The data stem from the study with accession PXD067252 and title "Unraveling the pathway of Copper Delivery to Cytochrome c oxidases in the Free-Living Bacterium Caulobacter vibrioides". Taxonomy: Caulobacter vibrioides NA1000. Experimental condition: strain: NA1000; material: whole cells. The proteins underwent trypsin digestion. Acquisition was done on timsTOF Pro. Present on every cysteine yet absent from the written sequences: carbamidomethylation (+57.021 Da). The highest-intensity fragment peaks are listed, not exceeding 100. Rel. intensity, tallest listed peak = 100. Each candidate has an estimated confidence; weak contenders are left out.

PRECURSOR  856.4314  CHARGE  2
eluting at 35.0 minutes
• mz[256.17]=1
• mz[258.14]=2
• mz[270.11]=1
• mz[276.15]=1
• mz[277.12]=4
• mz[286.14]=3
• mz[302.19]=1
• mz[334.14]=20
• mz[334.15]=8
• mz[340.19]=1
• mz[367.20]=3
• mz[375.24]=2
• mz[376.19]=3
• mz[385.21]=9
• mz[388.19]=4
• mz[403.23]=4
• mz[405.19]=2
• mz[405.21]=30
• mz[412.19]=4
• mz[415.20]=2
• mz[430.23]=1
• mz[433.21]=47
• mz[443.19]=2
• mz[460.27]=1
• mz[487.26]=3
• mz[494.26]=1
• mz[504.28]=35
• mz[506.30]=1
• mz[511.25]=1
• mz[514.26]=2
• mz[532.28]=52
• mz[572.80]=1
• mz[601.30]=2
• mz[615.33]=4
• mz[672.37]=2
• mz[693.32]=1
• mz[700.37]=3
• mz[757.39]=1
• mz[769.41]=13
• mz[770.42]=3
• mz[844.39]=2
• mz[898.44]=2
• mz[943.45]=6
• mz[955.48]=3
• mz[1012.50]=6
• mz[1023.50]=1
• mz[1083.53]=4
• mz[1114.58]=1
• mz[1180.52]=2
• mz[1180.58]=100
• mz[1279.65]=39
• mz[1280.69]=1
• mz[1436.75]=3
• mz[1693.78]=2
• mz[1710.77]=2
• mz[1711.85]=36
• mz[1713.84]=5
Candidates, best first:
1. FEGVVPAGGEPGPLEEK 99%
Modified residues: none; Elemental formula: C77H118N18O26; Calculated monoisotopic mass: 1710.8465 Da; Precursor error: +1.0 ppm; Bonds covered: 13 of 16; Protein: Methionine--tRNA ligase (metG, B8H5U4); Position in protein: 413-429; Taxon: Caulobacter vibrioides; Neutral mass: 1710.848 Da
Peaks accounted for:
276.15  y2
405.19  y3
615.33  y5
672.37  y6
769.41  y7
898.44  y8
955.48  y9
1012.50  y10
1083.53  y11
1180.58  y12
1279.65  y13
277.12  b2
334.14  b3
433.21  b4
532.28  b5
700.37  b7
757.39  b8
943.45  b10
258.14  y2-H2O
415.20  b4-H2O
514.26  b5-H2O
405.21  a4
504.28  a5
1711.85  p
385.21  int(EGVV)
494.26  int(PGPLE)